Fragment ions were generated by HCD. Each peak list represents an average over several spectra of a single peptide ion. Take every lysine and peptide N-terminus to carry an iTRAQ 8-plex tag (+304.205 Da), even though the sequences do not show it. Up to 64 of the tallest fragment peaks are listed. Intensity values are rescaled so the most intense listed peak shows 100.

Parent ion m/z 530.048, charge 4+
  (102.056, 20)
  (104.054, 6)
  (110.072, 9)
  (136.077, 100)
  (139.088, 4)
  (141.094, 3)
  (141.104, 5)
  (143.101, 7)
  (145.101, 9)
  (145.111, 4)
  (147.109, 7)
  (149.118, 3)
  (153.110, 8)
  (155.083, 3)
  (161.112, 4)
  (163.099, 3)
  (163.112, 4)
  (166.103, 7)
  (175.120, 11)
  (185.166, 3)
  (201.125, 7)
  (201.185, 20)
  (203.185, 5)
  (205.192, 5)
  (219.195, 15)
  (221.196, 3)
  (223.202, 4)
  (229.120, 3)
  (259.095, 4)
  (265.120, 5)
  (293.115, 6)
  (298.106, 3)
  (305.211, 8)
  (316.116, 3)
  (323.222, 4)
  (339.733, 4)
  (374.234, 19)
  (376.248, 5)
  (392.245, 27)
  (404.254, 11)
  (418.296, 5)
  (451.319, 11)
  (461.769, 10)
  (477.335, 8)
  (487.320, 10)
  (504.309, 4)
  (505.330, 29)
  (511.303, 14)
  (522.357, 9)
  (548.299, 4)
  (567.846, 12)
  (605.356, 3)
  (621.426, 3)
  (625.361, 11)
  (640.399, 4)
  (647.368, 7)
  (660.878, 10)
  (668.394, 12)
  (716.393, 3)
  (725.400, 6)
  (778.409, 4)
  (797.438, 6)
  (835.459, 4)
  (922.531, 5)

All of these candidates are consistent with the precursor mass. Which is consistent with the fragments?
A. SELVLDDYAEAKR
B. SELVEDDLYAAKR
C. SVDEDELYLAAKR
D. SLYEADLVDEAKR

D, i.e. SLYEADLVDEAKR.

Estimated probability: 0.99
Fragment annotation: imm. E (102.056) | imm. Y (136.077) | y1 (175.120) | int DL-CO (201.125) | int DL (229.120) | int YE-CO (265.120) | int YE (293.115) | int EAD-H2O (298.106) | tag ion (305.211) | int EAD (316.116) | y3^2+ (339.733) | b1 (392.245) | y4^2+ (404.254) | y5^2+ (461.769) | a2 (477.335) | b2-H2O (487.320) | b2 (505.330) | y6^2+ (511.303) | y7^2+ (567.846) | y8^2+ (625.361) | a3 (640.399) | y9^2+ (660.878) | b3 (668.394) | y10-H2O^2+ (716.393) | y10^2+ (725.400) | b4 (797.438) | y5 (922.531)